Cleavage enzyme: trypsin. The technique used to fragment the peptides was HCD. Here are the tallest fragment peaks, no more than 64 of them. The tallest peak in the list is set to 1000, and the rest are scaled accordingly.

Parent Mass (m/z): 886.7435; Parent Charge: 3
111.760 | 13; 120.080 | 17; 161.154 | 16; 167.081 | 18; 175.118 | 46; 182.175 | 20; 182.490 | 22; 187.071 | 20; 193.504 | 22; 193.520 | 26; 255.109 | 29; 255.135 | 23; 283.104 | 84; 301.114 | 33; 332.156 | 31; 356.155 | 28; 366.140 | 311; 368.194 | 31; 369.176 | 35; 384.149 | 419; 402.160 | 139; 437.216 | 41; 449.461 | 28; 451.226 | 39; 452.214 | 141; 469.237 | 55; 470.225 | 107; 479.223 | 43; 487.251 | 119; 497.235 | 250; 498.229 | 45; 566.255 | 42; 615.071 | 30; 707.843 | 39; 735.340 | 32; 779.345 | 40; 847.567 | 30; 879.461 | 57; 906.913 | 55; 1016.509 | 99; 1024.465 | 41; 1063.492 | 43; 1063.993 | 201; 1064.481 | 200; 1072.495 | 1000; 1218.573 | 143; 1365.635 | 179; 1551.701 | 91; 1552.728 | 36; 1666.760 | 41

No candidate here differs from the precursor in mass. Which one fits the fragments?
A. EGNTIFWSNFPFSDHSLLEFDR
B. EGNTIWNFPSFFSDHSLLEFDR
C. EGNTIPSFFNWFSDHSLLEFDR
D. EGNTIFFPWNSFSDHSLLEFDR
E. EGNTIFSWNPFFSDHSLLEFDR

C fits best. Matched b and y ions by option: 11 for A, 11 for B, 13 for C, 11 for D and 11 for E.

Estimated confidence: 0.98
Matched peaks:
175.12: y1
437.22: y3
566.26: y4
879.46: y7
1016.51: y8
1218.57: y10
1365.64: y11
1551.70: y12
906.91: y14++
1072.50: y17++
187.07: b2
301.11: b3
402.16: b4
1063.49: y17-H2O++
1063.99: y17-NH3++
283.10: b3-H2O
384.15: b4-H2O
497.24: b5-H2O
779.35: int PSFFNW
120.08: imm. F